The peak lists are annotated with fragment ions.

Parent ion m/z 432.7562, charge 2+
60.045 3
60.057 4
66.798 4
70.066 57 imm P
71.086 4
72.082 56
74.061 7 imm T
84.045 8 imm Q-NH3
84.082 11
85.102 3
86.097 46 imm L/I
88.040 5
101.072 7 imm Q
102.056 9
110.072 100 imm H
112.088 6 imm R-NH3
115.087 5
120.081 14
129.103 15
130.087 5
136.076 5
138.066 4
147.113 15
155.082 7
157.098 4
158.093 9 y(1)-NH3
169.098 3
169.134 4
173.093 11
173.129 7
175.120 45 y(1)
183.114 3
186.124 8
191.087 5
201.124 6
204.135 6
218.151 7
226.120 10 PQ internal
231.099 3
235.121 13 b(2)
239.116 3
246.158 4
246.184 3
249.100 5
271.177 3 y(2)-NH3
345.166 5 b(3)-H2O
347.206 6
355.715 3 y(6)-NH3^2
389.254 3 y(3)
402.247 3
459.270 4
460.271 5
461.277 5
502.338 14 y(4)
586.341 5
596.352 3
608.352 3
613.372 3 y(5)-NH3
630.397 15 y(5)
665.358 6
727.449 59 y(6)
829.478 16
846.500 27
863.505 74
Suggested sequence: HPQLTIR
P(correct): 99%
Modifications: none | Theoretical neutral mass: 863.4977 Da | Precursor error: +0.1 ppm | Matched intensity: 50% | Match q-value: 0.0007 | Species: Streptomyces rimosus

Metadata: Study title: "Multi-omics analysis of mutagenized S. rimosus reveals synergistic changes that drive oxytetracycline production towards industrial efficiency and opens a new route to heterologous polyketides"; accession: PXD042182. Species of origin: Streptomyces rimosus subsp. rimosus. Experimental condition: material: cells. The digest was prepared with trypsin. Tandem mass spectra were obtained on Q Exactive HF. Where isotope peaks gave a fragment's charge, it was converted to its singly charged m/z.